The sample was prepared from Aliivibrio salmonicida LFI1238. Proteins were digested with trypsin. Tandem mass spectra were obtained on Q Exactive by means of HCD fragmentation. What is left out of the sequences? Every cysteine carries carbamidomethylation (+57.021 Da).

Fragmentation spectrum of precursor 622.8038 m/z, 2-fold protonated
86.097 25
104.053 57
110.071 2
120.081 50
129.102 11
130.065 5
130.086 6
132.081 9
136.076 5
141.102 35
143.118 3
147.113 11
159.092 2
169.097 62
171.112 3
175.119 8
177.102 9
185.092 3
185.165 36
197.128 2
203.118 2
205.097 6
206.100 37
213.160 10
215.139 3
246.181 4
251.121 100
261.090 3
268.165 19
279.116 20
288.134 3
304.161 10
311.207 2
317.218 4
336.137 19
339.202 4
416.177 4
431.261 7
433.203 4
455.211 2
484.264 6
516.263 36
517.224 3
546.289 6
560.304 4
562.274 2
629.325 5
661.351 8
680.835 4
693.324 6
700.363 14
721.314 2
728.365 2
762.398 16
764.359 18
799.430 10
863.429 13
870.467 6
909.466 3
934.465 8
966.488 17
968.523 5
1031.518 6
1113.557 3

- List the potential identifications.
  MFGFTTENAVK
P(correct): 99%

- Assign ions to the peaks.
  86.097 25 [?]
104.053 57 [immonium M]
110.071 2 [?]
120.081 50 [immonium F]
129.102 11 [y1-H2O]
130.065 5 [?]
130.086 6 [y1-NH3]
132.081 9 [?]
136.076 5 [?]
141.102 35 [?]
143.118 3 [internal AV-CO]
147.113 11 [y1]
159.092 2 [?]
169.097 62 [?]
171.112 3 [internal AV]
175.119 8 [?]
177.102 9 [internal FG-CO]
185.092 3 [?]
185.165 36 [?]
197.128 2 [?]
203.118 2 [?]
205.097 6 [internal FG]
206.100 37 [?]
213.160 10 [?]
215.139 3 [?]
246.181 4 [y2]
251.121 100 [a2]
261.090 3 [?]
268.165 19 [?]
279.116 20 [b2]
288.134 3 [?]
304.161 10 [?]
311.207 2 [?]
317.218 4 [y3]
336.137 19 [b3]
339.202 4 [?]
416.177 4 [internal TENA]
431.261 7 [y4]
433.203 4 [?]
455.211 2 [?]
484.264 6 [?]
516.263 36 [?]
517.224 3 [?]
546.289 6 [?]
560.304 4 [y5]
562.274 2 [?]
629.325 5 [?]
661.351 8 [y6]
680.835 4 [?]
693.324 6 [?]
700.363 14 [?]
721.314 2 [?]
728.365 2 [?]
762.398 16 [y7]
764.359 18 [?]
799.430 10 [?]
863.429 13 [?]
870.467 6 [?]
909.466 3 [y8]
934.465 8 [?]
966.488 17 [y9]
968.523 5 [?]
1031.518 6 [?]
1113.557 3 [y10]
Apparently also in the isolation window: VLPAVAM[+15.9949]LEER [z=2] - y1 175.119, b2 213.160, y2 304.161, y3 433.203, y4 546.289, y5 693.324, y6 764.359, y7 863.429, y8 934.465, y9 1031.518